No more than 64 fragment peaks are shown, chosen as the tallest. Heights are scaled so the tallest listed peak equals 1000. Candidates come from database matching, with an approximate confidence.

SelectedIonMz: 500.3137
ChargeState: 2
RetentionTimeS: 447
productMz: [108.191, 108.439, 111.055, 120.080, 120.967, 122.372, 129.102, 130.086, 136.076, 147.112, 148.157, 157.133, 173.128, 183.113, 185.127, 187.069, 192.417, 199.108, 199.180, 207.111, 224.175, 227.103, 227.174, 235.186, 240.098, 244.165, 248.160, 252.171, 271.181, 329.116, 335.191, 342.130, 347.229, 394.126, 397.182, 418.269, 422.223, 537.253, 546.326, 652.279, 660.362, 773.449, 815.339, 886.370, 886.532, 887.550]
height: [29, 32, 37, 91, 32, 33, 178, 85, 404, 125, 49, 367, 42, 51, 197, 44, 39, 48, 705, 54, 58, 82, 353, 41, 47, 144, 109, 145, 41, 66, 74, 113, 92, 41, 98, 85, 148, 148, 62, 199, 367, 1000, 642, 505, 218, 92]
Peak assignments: 129.102 (y1-H2O); 130.086 (y1-NH3); 147.112 (y1); 199.180 (a2); 227.174 (b2); 347.229 (y3); 418.269 (y4); 546.326 (y5); 660.362 (y6); 773.449 (y7); 886.532 (y8)
Best hit: ILLNQATVK
Confidence: secure, 99%
Modifications: none
Chemical formula: C45H82N12O13
Precursor error: +0.4 ppm
Bond coverage: 7 of 8
Precursor neutral mass: 998.613 Da

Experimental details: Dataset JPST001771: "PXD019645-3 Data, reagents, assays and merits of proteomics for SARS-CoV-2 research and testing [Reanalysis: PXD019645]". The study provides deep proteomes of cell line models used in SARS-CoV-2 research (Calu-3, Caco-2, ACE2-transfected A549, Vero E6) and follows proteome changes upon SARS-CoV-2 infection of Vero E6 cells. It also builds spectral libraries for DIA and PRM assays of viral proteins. Sample details: material: cells. Proteolysis was carried out with trypsin. Tandem mass spectra were obtained on Orbitrap Fusion Lumos.